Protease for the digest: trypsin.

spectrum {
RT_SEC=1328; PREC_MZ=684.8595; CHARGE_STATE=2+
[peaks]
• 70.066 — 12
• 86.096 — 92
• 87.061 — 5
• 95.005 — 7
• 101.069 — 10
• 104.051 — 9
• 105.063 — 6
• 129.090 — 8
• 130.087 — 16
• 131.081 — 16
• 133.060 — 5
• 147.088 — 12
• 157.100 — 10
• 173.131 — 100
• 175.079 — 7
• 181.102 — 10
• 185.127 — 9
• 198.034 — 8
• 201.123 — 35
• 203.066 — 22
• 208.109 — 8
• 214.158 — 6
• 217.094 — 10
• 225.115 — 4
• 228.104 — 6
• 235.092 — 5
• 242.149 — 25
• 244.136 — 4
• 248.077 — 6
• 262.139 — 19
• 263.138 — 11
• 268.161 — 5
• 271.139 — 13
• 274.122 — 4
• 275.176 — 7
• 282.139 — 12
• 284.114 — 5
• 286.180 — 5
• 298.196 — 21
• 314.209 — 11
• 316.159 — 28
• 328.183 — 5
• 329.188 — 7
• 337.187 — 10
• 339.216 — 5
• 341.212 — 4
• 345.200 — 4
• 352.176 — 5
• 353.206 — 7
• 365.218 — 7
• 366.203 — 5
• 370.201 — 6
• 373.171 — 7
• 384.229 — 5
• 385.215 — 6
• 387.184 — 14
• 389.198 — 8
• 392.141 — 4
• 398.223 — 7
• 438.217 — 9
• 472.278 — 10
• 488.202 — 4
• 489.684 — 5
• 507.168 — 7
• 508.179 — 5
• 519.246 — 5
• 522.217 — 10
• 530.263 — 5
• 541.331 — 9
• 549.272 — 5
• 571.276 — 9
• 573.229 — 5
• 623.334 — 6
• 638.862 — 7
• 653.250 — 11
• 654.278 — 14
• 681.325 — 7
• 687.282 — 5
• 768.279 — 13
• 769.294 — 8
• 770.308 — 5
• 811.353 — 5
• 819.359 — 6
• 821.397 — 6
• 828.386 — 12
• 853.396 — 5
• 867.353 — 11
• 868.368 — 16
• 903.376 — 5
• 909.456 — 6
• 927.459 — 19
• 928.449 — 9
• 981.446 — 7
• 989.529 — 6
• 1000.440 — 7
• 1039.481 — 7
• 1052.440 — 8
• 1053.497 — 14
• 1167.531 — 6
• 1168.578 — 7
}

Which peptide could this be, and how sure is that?
SILQVFDQYQK
Chance of being right: 99%

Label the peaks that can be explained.
| m/z | ion |
|---|---|
| 173.131 | a2 |
| 86.096 | imm L/I |
| 201.123 | b2 |
| 927.459 | y7 |
| 130.087 | y1-NH3 |
| 828.386 | y6 |
| 314.209 | b3 |
| 101.069 | imm Q |
| 541.331 | b5 |
| 928.449 | y7 M+1 |
| 681.325 | y5 |
| 1168.578 | y9 |
| 275.176 | y2 |
| 909.456 | y7-H2O |
| 549.272 | y4-NH3 |
| 811.353 | y6-NH3 |
| 519.246 | y8-H2O++ |

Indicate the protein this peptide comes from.
Sperm-associated antigen 6 isoform X1 (411495, A0A7M7R5I7), residues 5 to 15.

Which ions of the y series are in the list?
y2, y5, y6, y7 and y9.